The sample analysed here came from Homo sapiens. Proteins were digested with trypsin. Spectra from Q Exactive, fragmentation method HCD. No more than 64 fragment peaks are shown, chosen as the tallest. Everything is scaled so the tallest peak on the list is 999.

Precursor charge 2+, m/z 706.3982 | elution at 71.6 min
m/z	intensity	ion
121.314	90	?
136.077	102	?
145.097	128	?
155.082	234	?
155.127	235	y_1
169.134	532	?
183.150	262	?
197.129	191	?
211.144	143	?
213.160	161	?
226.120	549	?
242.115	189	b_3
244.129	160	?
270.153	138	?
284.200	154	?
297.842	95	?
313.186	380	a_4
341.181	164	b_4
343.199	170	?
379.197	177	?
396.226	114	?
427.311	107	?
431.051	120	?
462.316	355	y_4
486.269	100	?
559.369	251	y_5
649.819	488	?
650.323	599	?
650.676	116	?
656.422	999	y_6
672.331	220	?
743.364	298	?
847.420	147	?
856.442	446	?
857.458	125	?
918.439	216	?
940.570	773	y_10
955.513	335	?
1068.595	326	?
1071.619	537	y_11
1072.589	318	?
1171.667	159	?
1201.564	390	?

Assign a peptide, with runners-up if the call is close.
1) SGPVMGGGLPPPPIK(+8) (confidence 99%)

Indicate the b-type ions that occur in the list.
b3 and b4.

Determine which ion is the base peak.
That's y_6 at m/z 656.422, in other words the last 6 residues (PPPPIK), charge 1+.